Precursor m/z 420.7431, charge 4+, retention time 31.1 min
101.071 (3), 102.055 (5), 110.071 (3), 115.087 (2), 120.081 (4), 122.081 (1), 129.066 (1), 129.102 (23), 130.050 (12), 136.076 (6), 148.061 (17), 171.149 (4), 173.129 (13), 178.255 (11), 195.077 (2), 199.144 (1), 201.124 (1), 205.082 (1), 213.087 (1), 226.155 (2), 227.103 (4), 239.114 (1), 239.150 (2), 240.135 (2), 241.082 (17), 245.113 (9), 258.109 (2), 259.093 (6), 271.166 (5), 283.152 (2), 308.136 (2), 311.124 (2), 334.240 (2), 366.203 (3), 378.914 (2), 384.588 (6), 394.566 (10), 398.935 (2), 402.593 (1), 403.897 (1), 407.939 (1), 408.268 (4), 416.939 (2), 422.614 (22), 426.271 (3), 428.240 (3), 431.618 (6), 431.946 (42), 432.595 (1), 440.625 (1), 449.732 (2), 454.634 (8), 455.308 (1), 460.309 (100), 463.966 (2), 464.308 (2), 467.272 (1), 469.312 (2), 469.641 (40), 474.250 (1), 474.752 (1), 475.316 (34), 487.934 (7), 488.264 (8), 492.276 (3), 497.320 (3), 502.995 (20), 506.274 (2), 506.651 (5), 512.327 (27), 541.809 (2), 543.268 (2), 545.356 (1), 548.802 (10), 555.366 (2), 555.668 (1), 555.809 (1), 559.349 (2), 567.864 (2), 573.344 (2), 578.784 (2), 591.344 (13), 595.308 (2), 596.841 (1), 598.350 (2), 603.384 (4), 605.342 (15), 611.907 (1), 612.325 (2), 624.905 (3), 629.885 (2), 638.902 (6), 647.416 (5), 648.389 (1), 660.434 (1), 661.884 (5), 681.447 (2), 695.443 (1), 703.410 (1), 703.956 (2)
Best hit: VVKTHLRDM[Oxidation]IILPE, 90%
Modifications: oxidation on M9
Monoisotopic mass: 1678.9440 Da
Share of listed intensity explained: 14%
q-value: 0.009
From protein: Small ribosomal subunit protein uS19 (RPS15, P62841)
Position in protein: 75-88
Precursor neutral mass: 1678.943 Da
Ions assigned: 102.06 -> imm. E; 110.07 -> imm. H; 130.05 -> y1-H2O; 148.06 -> y1; 171.15 -> a2; 199.14 -> b2; 227.10 -> y2-H2O; 245.11 -> y2; 366.20 -> b9+++; 403.90 -> b10+++; 548.80 -> b9++; 605.34 -> b10++; 661.88 -> b11++

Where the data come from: Origin (species): Homo sapiens. Conditions of this sample: material: cell lysate affinity pull-down; extract: anti-HA pull-down. The peptides result from digestion with Glu-C. MS2 spectra: HCD, acquired on Orbitrap Fusion Lumos.